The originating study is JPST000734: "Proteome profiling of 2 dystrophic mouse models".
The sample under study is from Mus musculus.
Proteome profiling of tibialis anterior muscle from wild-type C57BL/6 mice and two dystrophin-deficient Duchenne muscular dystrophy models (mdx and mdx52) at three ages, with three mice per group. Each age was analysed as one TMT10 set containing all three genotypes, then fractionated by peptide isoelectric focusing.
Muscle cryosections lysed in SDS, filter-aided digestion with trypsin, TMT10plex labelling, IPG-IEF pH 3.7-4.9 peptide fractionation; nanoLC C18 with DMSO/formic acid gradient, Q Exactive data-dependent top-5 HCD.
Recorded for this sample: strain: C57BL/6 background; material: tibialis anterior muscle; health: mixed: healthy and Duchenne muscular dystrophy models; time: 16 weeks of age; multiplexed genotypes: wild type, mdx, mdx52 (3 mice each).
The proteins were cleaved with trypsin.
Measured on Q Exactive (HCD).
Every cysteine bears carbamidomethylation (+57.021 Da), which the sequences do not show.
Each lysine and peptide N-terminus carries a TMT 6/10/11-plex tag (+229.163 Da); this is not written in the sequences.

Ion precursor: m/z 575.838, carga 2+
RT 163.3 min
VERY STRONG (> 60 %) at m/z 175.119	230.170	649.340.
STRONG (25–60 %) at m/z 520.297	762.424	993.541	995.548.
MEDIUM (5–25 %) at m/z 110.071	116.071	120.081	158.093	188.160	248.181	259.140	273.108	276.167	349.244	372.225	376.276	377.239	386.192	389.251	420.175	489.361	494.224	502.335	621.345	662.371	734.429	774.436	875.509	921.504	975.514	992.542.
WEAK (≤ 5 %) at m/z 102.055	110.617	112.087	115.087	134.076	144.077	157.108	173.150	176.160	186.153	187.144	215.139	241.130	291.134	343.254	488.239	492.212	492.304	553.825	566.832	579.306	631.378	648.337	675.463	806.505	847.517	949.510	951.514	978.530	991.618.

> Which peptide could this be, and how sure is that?
1. FE(+14.02)EILTR (0.90)

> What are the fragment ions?
  175.119 y(1)
  276.167 y(2)
  389.251 y(3)
  502.335 y(4)
  631.378 y(5)
  774.436 y(6)
  377.239 b(1)
  520.297 b(2)
  649.340 b(3)
  762.424 b(4)
  875.509 b(5)
  157.108 y(1)-H2O
  158.093 y(1)-NH3
  259.140 y(2)-NH3
  372.225 y(3)-NH3
  349.244 a(1)
  492.304 a(2)
  621.345 a(3)
  734.429 a(4)
  847.517 a(5)
  566.832 precursor-H2O++
  187.144 internal LT-CO
  215.139 internal LT
  273.108 internal E(+14.02)E
  386.192 internal E(+14.02)EI
  102.055 immonium E
  112.087 immonium R-NH3
  120.081 immonium F
  230.170 intact tag

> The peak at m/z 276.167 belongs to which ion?
The ion at m/z 276.167 is y(2), corresponding to the last 2 residues (TR), charge 1+.

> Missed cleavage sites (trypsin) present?
Missed cleavages: none.

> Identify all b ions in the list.
b1, b2, b3, b4 and b5.

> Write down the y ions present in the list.
y1, y2, y3, y4, y5 and y6.